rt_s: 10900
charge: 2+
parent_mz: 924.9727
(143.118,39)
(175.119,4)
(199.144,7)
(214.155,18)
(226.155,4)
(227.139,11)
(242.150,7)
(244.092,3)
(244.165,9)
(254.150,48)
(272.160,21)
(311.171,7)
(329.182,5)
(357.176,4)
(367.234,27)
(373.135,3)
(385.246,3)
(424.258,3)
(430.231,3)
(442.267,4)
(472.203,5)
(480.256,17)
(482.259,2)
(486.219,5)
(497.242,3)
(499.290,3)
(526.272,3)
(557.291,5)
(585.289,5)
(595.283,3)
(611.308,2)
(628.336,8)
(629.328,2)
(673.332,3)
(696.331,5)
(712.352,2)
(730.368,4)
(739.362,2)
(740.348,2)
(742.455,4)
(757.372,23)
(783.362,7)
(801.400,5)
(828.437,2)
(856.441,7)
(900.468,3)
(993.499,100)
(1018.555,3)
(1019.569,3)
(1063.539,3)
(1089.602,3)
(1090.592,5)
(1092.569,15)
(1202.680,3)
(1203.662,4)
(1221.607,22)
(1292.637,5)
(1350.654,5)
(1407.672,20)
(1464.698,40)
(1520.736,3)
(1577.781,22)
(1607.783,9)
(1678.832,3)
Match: [+57.0215]-LTIGGEEVPLSTDGTFR
Estimated confidence: likely
Measured neutral mass: 1847.931 Da
Assigned peaks: 143.118 [a1] | 175.119 [y1] | 244.092 [int(GGE)] | 244.165 [a2] | 254.150 [b2-H2O] | 272.160 [b2] | 329.182 [int(TIGG)] | 357.176 [int(IGGE)] | 367.234 [b3-H2O] | 373.135 [int(GGEE)] | 385.246 [b3] | 424.258 [b4-H2O] | 442.267 [b4] | 480.256 [y4] | 499.290 [b5] | 595.283 [y5] | 611.308 [y11(2+)] | 628.336 [b6] | 696.331 [y6] | 739.362 [b7-H2O] | 757.372 [b7] | 783.362 [y7] | 856.441 [b8] | 993.499 [y9] | 1092.569 [y10] | 1221.607 [y11] | 1350.654 [y12] | 1407.672 [y13] | 1464.698 [y14] | 1577.781 [y15] | 1678.832 [y16]

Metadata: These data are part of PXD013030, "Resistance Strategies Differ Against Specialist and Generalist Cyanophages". Sample conditions: organism: Synechococcus; treatment: cyanophage infection. Cleavage enzyme: trypsin. The measurements used Q Exactive as the mass spectrometer and HCD for fragmentation.